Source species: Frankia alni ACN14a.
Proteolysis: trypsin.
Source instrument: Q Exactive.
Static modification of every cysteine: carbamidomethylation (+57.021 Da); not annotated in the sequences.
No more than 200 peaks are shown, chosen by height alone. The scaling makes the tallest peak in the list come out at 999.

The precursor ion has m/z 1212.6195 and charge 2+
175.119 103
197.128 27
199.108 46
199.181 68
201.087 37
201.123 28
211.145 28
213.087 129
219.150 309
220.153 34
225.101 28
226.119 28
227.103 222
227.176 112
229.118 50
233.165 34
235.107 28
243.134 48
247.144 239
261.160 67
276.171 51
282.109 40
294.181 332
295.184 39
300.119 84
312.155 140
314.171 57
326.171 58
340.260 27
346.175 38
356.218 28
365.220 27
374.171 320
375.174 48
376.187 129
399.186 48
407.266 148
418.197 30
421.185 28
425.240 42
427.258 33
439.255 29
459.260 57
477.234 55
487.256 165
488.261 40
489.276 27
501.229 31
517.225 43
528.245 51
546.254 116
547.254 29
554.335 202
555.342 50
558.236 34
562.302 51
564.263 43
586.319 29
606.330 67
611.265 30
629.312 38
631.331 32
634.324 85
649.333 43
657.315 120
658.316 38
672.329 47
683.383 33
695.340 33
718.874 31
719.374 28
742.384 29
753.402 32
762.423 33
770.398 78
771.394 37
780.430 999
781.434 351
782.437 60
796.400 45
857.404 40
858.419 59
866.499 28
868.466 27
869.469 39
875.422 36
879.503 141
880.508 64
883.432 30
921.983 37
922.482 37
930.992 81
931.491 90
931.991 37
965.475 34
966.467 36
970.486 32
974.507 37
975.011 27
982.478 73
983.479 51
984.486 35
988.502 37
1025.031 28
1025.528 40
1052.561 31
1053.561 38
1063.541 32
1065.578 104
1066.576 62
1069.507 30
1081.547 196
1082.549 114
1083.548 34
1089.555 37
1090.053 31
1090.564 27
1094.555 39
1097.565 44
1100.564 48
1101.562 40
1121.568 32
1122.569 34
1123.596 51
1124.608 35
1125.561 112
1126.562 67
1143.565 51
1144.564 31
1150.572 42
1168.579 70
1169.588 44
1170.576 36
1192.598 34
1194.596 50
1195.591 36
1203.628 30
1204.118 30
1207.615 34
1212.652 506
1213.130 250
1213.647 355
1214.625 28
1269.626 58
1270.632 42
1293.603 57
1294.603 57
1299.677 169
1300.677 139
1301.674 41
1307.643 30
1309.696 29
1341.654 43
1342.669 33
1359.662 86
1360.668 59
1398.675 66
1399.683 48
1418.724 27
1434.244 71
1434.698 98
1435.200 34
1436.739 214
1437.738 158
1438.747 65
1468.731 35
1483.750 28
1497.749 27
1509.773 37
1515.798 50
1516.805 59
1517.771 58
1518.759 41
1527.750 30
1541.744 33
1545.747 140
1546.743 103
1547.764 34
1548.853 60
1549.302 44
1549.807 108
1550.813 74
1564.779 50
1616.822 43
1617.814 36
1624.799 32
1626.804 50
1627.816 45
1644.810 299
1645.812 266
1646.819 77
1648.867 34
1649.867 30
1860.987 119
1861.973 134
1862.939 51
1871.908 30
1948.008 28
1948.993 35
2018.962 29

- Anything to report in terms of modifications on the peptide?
  Negative.

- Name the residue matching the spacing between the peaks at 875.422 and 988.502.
  Here the gap is 113.080, a match for leucine or isoleucine (L/I) with its residue mass of 113.084.

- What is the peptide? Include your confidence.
  FVETSPDVIHSFWVPEFLFK (99%)

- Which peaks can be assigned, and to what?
  197.128 [internal VP], 199.108 [internal PE-CO], 201.123 [internal VE-CO], 213.087 [internal PD], 219.150 [a2], 220.153 [a2 iso1], 225.101 [internal HS], 227.103 [internal PE], 229.118 [internal VE], 233.165 [internal FL-CO], 235.107 [internal SF], 247.144 [b2], 261.160 [internal FL], 276.171 [y2-H2O], 282.109 [internal SPD-H2O], 294.181 [y2], 295.184 [y2 iso1], 300.119 [internal SPD], 312.155 [internal PDV], 326.171 [internal VPE], 374.171 [internal PEF], 375.174 [internal PEF iso1], 376.187 [b3], 399.186 [internal SPDV], 407.266 [y3], 421.185 [internal SFW], 425.240 [internal PDVI], 477.234 [b4], 487.256 [internal PEFL], 488.261 [internal PEFL iso1], 546.254 [b5-H2O], 547.254 [b5-H2O iso1], 554.335 [y4], 555.342 [y4 iso1], 562.302 [internal PDVIH], 564.263 [b5], 634.324 [internal PEFLF], 649.333 [internal PDVIHS], 683.383 [y5], 718.874 [y11++], 719.374 [y11++ iso1], 762.423 [y6-H2O], 780.430 [y6], 781.434 [y6 iso1], 782.437 [y6 iso2], 857.404 [b8-H2O], 875.422 [b8], 879.503 [y7], 880.508 [y7 iso1], 921.983 [y15-H2O++], 922.482 [y15-H2O++ iso1], 930.992 [y15++], 931.491 [y15++ iso1], 931.991 [y15++ iso2], 970.486 [b9-H2O], 974.507 [y16++], 975.011 [y16++ iso1], 988.502 [b9], 1025.031 [y17++], 1025.528 [y17++ iso1], 1065.578 [y8], 1066.576 [y8 iso1], 1089.555 [y18++], 1090.053 [y18++ iso1], 1090.564 [y18++ iso2], 1097.565 [a10], 1125.561 [b10], 1126.562 [b10 iso1], 1194.596 [b11-H2O], 1195.591 [b11-H2O iso1], 1203.628 [p-H2O++], 1299.677 [y10], 1300.677 [y10 iso1], 1301.674 [y10 iso2], 1341.654 [b12-H2O], 1359.662 [b12], 1360.668 [b12 iso1], 1418.724 [y11-H2O], 1436.739 [y11], 1437.738 [y11 iso1], 1438.747 [y11 iso2], 1527.750 [b13-H2O], 1545.747 [b13], 1546.743 [b13 iso1], 1549.807 [y12], 1550.813 [y12 iso1], 1616.822 [a14], 1617.814 [a14 iso1], 1626.804 [b14-H2O], 1627.816 [b14-H2O iso1], 1644.810 [b14], 1645.812 [b14 iso1], 1646.819 [b14 iso2], 1860.987 [y15], 1948.008 [y16]